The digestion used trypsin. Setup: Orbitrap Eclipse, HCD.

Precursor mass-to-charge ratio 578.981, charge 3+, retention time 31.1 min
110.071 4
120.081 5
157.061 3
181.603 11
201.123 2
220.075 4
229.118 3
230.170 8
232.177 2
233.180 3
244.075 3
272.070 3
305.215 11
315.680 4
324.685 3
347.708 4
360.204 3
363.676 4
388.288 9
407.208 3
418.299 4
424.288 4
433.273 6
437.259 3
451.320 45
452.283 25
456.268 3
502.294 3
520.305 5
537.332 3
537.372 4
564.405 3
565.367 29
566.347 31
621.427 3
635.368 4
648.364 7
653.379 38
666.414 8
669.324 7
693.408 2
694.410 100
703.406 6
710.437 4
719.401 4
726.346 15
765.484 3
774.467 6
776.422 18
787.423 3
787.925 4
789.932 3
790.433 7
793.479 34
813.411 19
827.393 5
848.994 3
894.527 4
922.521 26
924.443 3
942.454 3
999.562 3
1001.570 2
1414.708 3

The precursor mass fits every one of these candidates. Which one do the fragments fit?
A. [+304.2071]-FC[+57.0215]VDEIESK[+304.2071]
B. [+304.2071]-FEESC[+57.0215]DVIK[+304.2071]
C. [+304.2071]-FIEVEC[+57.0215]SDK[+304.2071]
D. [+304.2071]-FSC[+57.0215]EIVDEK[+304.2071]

Which one? C, [+304.2071]-FIEVEC[+57.0215]SDK[+304.2071]. The counts of b and y ions that match are 2 for A, 3 for B, 11 for C and 2 for D.

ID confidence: very high, 99%
Peak assignments: 120.081 is immonium F, 201.123 is EV-CO internal, 229.118 is EV internal, 305.215 is cleaved tag, 407.208 is y4(2+), 424.288 is a1, 451.320 is y1, 452.283 is b1, 537.372 is a2, 565.367 is b2, 566.347 is y2, 635.368 is y3-H2O, 653.379 is y3, 666.414 is a3, 694.410 is b3, 765.484 is a4, 793.479 is b4, 813.411 is y4, 894.527 is a5, 922.521 is b5, 924.443 is y5-H2O, 942.454 is y5